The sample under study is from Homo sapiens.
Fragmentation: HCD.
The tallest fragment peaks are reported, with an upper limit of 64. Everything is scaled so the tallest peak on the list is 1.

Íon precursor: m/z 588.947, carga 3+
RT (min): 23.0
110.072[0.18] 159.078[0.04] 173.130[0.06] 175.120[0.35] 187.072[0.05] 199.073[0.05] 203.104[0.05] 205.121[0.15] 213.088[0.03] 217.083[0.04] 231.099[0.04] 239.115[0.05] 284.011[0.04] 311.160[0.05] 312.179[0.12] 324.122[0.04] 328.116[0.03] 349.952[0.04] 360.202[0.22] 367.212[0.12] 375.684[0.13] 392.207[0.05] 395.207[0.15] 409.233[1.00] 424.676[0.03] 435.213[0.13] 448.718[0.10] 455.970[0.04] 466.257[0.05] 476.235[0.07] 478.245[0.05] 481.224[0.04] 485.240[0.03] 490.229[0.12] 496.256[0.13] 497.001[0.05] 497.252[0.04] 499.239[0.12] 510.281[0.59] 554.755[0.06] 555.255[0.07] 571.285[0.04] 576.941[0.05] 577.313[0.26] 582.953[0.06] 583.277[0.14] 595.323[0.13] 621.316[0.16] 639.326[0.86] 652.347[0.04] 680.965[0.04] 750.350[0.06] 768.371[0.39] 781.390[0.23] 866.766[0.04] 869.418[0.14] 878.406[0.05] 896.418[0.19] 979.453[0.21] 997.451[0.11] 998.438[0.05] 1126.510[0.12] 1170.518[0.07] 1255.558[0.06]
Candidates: {"ASVHTVGEDTEETPHR": "firm"}
Formula: C72H113N23O29; Cleavages seen: 13 of 15; Organism: Homo sapiens; Residues whose order the peaks leave open: A1-S2, V3-H4
Peak identities: 175.120 y1, 312.179 y2, 409.233 y3, 205.121 y3 2+, 510.281 y4, 639.326 y5, 768.371 y6, 869.418 y7, 435.213 y7 2+, 1170.518 y10, 159.078 b2, 395.207 b4, 496.256 b5, 595.323 b6, 652.347 b7, 781.390 b8, 896.418 b9, 499.239 b10 2+, 1126.510 b11, 1255.558 b12, 392.207 y3-NH3, 621.316 y5-H2O, 311.160 y5-H2O 2+, 375.684 y6-H2O 2+, 478.245 b5-H2O, 577.313 b6-H2O, 878.406 b9-H2O, 979.453 b10-H2O, 490.229 b10-H2O 2+, 554.755 b11-H2O 2+, 367.212 a4, 583.277 prec-NH3 3+, 187.072 internal-GE, 199.073 internal-DT-H2O, 203.104 internal-TE-CO, 213.088 internal-TE-H2O, 217.083 internal-DT, 231.099 internal-TE, 239.115 internal-HT, 110.072 Imm-H, 555.255 b11-H2O 2+ M+1